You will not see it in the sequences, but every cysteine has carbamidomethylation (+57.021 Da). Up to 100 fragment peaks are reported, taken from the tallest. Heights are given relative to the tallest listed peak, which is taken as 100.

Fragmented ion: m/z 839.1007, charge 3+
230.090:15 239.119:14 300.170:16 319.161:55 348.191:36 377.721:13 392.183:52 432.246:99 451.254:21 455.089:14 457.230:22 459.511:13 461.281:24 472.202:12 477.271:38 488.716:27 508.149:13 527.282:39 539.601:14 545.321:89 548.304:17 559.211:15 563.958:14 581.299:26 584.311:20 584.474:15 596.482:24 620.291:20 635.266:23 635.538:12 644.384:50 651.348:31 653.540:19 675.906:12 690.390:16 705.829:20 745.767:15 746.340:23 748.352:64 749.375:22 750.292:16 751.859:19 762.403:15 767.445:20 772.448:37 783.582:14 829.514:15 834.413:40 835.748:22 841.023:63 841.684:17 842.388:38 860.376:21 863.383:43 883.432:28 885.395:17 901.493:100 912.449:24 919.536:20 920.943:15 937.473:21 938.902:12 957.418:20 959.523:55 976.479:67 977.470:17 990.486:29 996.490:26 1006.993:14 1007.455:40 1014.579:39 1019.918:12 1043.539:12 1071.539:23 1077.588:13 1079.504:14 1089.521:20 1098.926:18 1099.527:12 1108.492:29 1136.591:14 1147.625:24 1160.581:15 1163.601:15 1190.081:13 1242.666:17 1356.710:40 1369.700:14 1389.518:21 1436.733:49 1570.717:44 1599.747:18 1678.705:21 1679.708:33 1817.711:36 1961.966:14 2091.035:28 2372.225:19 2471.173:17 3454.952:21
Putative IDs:
  IDYIDGADILANNNIEQVILNGK | 90%
PTMs: none
Formula: C110H179N29O38
Calculated monoisotopic mass: 2514.2966 Da
Intensity explained: 12%
Backbone bonds with an ion: 6 of 22
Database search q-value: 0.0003
Measured neutral mass: 2514.280 Da
Stretches of unproven order: I1-Y3, I4-D5, G6-A7, L10-A11, N12-K23
Explained peaks: b3 = 392.183, b5 = 620.291, b7 = 748.352, b8 = 863.383, b9 = 976.479, b11 = 1160.581, y3-H2O = 300.170, y7-NH3²⁺ = 377.721, b10-H2O = 1071.539

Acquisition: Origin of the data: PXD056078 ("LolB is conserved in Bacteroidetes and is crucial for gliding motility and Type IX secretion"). The sample was taken from Flavobacterium johnsoniae. The proteins underwent trypsin digestion. Acquisition instrument: timsTOF Pro.